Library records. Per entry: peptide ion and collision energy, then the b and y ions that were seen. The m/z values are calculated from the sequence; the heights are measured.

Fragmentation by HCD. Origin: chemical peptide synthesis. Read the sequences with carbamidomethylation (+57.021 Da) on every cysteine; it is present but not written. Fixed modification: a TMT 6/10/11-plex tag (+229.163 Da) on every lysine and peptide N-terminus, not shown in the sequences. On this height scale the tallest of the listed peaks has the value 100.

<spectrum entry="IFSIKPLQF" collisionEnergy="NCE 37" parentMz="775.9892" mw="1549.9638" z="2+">
<m_z>166.086 294.145 343.254 490.323 504.282 524.352 577.355 629.420 690.439 693.450 861.540 1047.697 1061.656 1208.724</m_z>
<height>8.0 13.0 100.0 34.0 16.0 83.0 60.0 51.0 38.0 49.0 55.0 20.0 36.0 54.0</height>
<annotation>"y1" "y2" "b1" "b2" "y4" "b5 2+" "b3" "b7 2+" "b4" "b8 2+" "y5" "b5" "y7" "y8"</annotation>
</spectrum>

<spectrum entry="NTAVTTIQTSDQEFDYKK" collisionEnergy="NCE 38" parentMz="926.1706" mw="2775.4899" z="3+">
<m_z>344.213 367.270 376.276 445.261 448.802 506.316 516.298 579.850 615.366 644.371 708.400 716.414 733.534 765.914 809.430 817.462 859.954 896.597 923.983 930.546 980.525 1011.624 1031.049 1058.604 1081.573 1158.692 1287.735 1361.711 1415.793</m_z>
<height>36.0 7.0 45.0 34.0 100.0 9.0 76.0 21.0 77.0 8.0 31.0 38.0 15.0 6.0 6.0 39.0 9.0 30.0 5.0 22.0 5.0 14.0 4.0 14.0 5.0 13.0 5.0 7.0 3.0</height>
<annotation>"b1" "y2 2+" "y1" "b2" "y3 2+" "y4 2+" "b3" "y5 2+" "b4" "y6 2+" "y7 2+" "b5" "y2" "y8 2+" "y9 2+" "b6" "y10 2+" "y3" "y11 2+" "b7" "y12 2+" "y4" "y13 2+" "b8" "y14 2+" "y5" "y6" "b11" "y7"</annotation>
</spectrum>

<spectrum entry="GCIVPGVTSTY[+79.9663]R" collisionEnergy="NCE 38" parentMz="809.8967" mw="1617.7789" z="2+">
<m_z>175.119 287.192 418.149 447.222 519.196 560.306 606.228 659.375 707.276 756.428 806.344 813.449 863.366 912.517 960.419 1013.565 1059.487 1100.597 1172.571 1332.602</m_z>
<height>30.0 15.0 6.0 56.0 5.0 79.0 8.0 100.0 10.0 2.0 4.0 12.0 10.0 10.0 73.0 5.0 11.0 2.0 6.0 2.0</height>
<annotation>"y1" "b1" "y2" "b2" "y3" "b3" "y4" "b4" "y5" "b5" "y6" "b6" "y7" "b7" "y8" "b8" "y9" "b9" "y10" "y11"</annotation>
</spectrum>

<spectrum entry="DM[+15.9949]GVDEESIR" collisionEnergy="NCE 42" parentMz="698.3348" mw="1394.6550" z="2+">
<m_z>175.119 288.203 345.197 375.235 492.233 504.278 549.254 633.320 648.322 748.347 763.349 847.416 892.392 904.437 1021.435 1108.467</m_z>
<height>100.0 15.0 64.0 45.0 2.0 25.0 3.0 55.0 4.0 7.0 5.0 2.0 3.0 14.0 2.0 1.0</height>
<annotation>"y1" "y2" "b1" "y3" "b2" "y4" "b3" "y5" "b4" "y6" "b5" "y7" "b6" "y8" "b7" "b8"</annotation>
</spectrum>

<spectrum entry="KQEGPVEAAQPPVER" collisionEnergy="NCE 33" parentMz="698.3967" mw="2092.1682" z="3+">
<m_z>175.119 250.645 294.218 299.171 304.162 358.247 403.230 422.768 451.279 499.805 500.283 549.340 587.428 596.820 597.336 613.861 649.379 684.898 715.487 725.394 748.927 796.431 844.529 867.468 895.514 901.551 960.036 996.511 1095.579 1097.672 1192.632 1226.714 1249.654 1297.752 1368.789 1378.696 1496.847 1506.755</m_z>
<height>44.0 2.0 10.0 16.0 3.0 14.0 2.0 67.0 47.0 19.0 18.0 48.0 6.0 2.0 100.0 89.0 72.0 83.0 4.0 18.0 89.0 25.0 7.0 28.0 1.0 7.0 7.0 22.0 4.0 3.0 8.0 3.0 14.0 1.0 3.0 2.0 3.0 2.0</height>
<annotation>"y1" "y4 2+" "b1 2+" "y5 2+" "y2" "b2 2+" "y3" "b3 2+" "b4 2+" "b5 2+" "y4" "b6 2+" "b1" "y11 2+" "y5" "b7 2+" "b8 2+" "b9 2+" "b2" "y6" "b10 2+" "y7" "b3" "y8" "b13 2+" "b4" "b14 2+" "y9" "y10" "b6" "y11" "b7" "y12" "b8" "b9" "y13" "b10" "y14"</annotation>
</spectrum>

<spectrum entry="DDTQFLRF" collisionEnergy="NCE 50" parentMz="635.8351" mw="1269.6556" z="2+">
<m_z>166.086 322.187 345.197 435.271 460.224 561.272 582.340 689.330 811.446 836.399 926.473</m_z>
<height>7.0 13.0 44.0 12.0 100.0 55.0 2.0 69.0 12.0 9.0 4.0</height>
<annotation>"y1" "y2" "b1" "y3" "b2" "b3" "y4" "b4" "y6" "b5" "y7"</annotation>
</spectrum>

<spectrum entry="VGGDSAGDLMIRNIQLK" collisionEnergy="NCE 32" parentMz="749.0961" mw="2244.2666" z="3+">
<m_z>329.239 376.276 386.260 489.360 500.827 558.308 617.418 622.889 645.341 679.431 701.372 716.378 736.945 758.393 765.455 814.935 844.490 878.964 888.426 902.003 930.514 935.506 959.025 1001.510 1132.551</m_z>
<height>15.0 14.0 3.0 7.0 2.0 22.0 9.0 1.0 2.0 100.0 7.0 2.0 2.0 4.0 2.0 2.0 32.0 4.0 33.0 2.0 3.0 5.0 20.0 4.0 4.0</height>
<annotation>"b1" "y1" "b2" "y2" "y6 2+" "b4" "y3" "y8 2+" "b5" "y9 2+" "b12 2+" "b6" "y10 2+" "b13 2+" "y11 2+" "b14 2+" "y13 2+" "b15 2+" "b8" "y14 2+" "y15 2+" "b16 2+" "y16 2+" "b9" "b10"</annotation>
</spectrum>

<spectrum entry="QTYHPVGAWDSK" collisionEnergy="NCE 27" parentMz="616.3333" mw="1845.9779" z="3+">
<m_z>358.229 376.276 380.203 428.729 459.276 463.308 478.264 496.274 506.774 542.293 544.801 578.335 613.330 622.340 635.333 692.846 694.862 736.362 759.399 764.414 835.451 892.473 991.541 1083.578 1088.594</m_z>
<height>2.0 12.0 60.0 16.0 4.0 34.0 60.0 3.0 34.0 66.0 100.0 40.0 6.0 27.0 18.0 23.0 2.0 4.0 82.0 38.0 14.0 68.0 6.0 2.0 8.0</height>
<annotation>"b1" "y1" "b4 2+" "b5 2+" "b2" "y2" "b6 2+" "y7 2+" "b7 2+" "b8 2+" "y8 2+" "y3" "y9 2+" "b3" "b9 2+" "b10 2+" "y10 2+" "b11 2+" "b4" "y4" "y5" "y6" "y7" "b8" "y8"</annotation>
</spectrum>

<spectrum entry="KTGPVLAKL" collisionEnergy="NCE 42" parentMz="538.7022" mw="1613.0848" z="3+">
<m_z>132.102 294.218 337.244 344.742 373.252 421.779 435.305 463.815 471.313 489.360 527.855 560.397 563.373 587.428 673.481 688.476 745.497 772.549 869.602 926.624 941.618 1027.671 1054.703 1125.740</m_z>
<height>5.0 19.0 4.0 34.0 92.0 30.0 7.0 4.0 100.0 43.0 66.0 83.0 37.0 22.0 64.0 11.0 15.0 13.0 20.0 17.0 20.0 16.0 18.0 11.0</height>
<annotation>"y1" "b1 2+" "y4 2+" "b2 2+" "b3 2+" "b4 2+" "y6 2+" "y7 2+" "b5 2+" "y2" "b6 2+" "y3" "b7 2+" "b1" "y4" "b2" "b3" "y5" "y6" "y7" "b5" "y8" "b6" "b7"</annotation>
</spectrum>

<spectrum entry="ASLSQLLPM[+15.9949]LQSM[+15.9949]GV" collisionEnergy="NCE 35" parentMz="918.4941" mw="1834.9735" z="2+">
<m_z>175.108 301.207 322.143 388.239 409.175 501.323 537.234 588.355 650.318 716.414 829.498 894.406 942.582 1039.635 1186.670 1299.754</m_z>
<height>1.0 7.0 8.0 7.0 9.0 11.0 2.0 14.0 3.0 66.0 100.0 9.0 93.0 3.0 2.0 1.0</height>
<annotation>"y2" "b1" "y3" "b2" "y4" "b3" "y5" "b4" "y6" "b5" "b6" "y8" "b7" "b8" "b9" "b10"</annotation>
</spectrum>

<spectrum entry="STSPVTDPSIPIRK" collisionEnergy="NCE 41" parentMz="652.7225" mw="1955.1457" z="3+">
<m_z>317.202 371.760 376.276 418.250 428.303 471.819 505.282 520.345 701.403 742.514 802.451 820.483 917.478 942.630 1039.682 1101.562 1255.757</m_z>
<height>11.0 7.0 17.0 11.0 2.0 1.0 26.0 100.0 8.0 9.0 5.0 2.0 32.0 2.0 18.0 2.0 2.0</height>
<annotation>"b1" "y4 2+" "y1" "b2" "y5 2+" "y6 2+" "b3" "y7 2+" "b5" "y4" "b6" "y13 2+" "b7" "y6" "y7" "b9" "y9"</annotation>
</spectrum>

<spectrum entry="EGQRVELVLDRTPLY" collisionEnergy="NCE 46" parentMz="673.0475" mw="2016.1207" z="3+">
<m_z>182.081 295.165 350.701 359.213 392.218 400.235 416.234 464.756 493.266 521.298 544.293 570.832 627.374 649.367 659.374 684.888 700.394 737.425 764.394 799.462 829.965 877.478 928.505 976.546 1041.589 1089.630 1140.657 1218.673 1317.741 1368.768</m_z>
<height>22.0 29.0 59.0 69.0 32.0 9.0 41.0 100.0 5.0 66.0 46.0 61.0 21.0 31.0 3.0 66.0 4.0 2.0 8.0 6.0 2.0 14.0 8.0 10.0 6.0 7.0 6.0 4.0 2.0 2.0</height>
<annotation>"y1" "y2" "b4 2+" "b1" "y3" "b5 2+" "b2" "b6 2+" "y4" "b7 2+" "b3" "b8 2+" "b9 2+" "y5" "y11 2+" "b10 2+" "b4" "y12 2+" "y6" "b5" "y14 2+" "y7" "b6" "y8" "b7" "y9" "b8" "y10" "y11" "b10"</annotation>
</spectrum>

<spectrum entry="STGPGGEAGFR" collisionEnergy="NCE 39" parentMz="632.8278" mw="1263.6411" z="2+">
<m_z>175.119 317.202 322.187 379.209 395.696 418.250 450.246 475.271 579.289 629.346 636.310 686.367 693.331 790.384 815.410 847.406 886.447 943.468 948.453</m_z>
<height>80.0 57.0 5.0 10.0 4.0 37.0 100.0 42.0 3.0 21.0 7.0 27.0 6.0 24.0 59.0 33.0 20.0 32.0 27.0</height>
<annotation>"y1" "b1" "y2" "y3" "y8 2+" "b2" "y4" "b3" "y5" "b5" "y6" "b6" "y7" "y8" "b7" "y9" "b8" "b9" "y10"</annotation>
</spectrum>

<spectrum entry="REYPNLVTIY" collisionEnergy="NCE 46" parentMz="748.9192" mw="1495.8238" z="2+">
<m_z>182.081 295.165 386.271 445.240 501.782 515.314 551.316 608.365 678.377 775.430 819.461 889.473 1002.557 1101.625</m_z>
<height>6.0 2.0 12.0 100.0 17.0 10.0 2.0 1.0 9.0 3.0 2.0 63.0 10.0 1.0</height>
<annotation>"y1" "y2" "b1" "b5 2+" "b6 2+" "b2" "b7 2+" "y5" "b3" "b4" "y7" "b5" "b6" "b7"</annotation>
</spectrum>